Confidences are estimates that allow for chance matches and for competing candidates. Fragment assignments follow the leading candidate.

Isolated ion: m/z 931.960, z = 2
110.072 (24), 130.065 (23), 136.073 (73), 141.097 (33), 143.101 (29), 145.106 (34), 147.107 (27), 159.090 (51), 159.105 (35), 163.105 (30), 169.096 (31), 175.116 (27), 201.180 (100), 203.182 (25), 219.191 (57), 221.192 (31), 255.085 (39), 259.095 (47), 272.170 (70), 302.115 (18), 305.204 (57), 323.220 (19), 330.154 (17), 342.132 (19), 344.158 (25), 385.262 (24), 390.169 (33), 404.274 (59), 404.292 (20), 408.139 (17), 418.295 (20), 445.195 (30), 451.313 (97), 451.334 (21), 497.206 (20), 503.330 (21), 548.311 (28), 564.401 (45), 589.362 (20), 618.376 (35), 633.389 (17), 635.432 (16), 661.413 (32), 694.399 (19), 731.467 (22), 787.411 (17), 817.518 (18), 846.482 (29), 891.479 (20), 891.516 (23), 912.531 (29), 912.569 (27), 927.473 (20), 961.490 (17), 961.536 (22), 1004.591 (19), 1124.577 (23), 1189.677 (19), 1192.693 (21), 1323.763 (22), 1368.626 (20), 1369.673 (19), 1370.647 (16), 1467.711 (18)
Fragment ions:
y1	175.116
y2	272.170
y3	385.262
y4	548.311
y5	661.413
y7	891.479
y8	1004.591
y10	1189.677
b2	302.115
imm Y	136.073
Best match: [Acetyl]-MQNEEGQITELYIPR
Match probability: 0.90
Could also be: none
Mods: acetylation on the N-terminus
Calculated mass: 1861.8880 Da
Share of listed intensity explained: 17%
Bond coverage: 9 of 14
Measured neutral mass: 1861.905 Da

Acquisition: The sample is from Arachis hypogaea. Experimental condition: run type: fraction series; material: shell; extract: high-pH reversed-phase peptide fraction; itraq channels: mixed treatment conditions. The peptides result from digestion with trypsin. Instrument used: TripleTOF 5600.